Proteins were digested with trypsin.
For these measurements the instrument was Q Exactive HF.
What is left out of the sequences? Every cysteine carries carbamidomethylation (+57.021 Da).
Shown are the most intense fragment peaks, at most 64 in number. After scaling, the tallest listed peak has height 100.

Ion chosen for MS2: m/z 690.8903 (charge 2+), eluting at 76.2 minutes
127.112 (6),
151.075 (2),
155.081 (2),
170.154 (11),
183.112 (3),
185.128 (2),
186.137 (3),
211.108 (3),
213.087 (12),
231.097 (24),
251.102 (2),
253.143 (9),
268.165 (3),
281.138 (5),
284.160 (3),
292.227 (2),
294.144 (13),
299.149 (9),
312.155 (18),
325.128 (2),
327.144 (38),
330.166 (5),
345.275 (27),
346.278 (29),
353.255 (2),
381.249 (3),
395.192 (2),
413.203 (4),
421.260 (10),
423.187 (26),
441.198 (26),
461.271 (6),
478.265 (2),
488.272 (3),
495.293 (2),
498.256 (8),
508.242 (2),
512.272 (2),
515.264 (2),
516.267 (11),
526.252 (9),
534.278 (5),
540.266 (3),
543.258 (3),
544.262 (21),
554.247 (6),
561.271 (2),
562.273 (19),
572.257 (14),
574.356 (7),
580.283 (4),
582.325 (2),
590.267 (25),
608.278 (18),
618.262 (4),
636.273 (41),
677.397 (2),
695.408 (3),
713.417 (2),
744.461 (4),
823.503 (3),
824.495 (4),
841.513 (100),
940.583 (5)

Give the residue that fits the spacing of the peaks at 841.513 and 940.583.
gap=99.070; residue=valine (V); residue mass=99.068

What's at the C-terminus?
K, lysine.

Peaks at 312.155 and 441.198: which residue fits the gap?
The match is glutamate (E): gap 129.043, residue mass 129.043.

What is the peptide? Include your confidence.
* [-17.0265]-QVTEVPGIINSLK, secure

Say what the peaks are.
461.271 = y4; 574.356 = y5; 744.461 = y7; 841.513 = y8; 421.260 = y8²⁺; 940.583 = y9; 211.108 = b2; 312.155 = b3; 441.198 = b4; 540.266 = b5; 823.503 = y8-H2O; 824.495 = y8-NH3; 294.144 = b3-H2O; 423.187 = b4-H2O; 183.112 = a2; 284.160 = a3; 413.203 = a4; 512.272 = a5; 268.165 = internal-PGI; 330.166 = internal-VTE; 381.249 = internal-PGII; 495.293 = internal-PGIIN; 582.325 = internal-PGIINS

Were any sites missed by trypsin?
Count: 0.

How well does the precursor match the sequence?
By calculation the m/z is 690.8903, which means an error of 0.0 ppm.

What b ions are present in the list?
b2, b3, b4 and b5.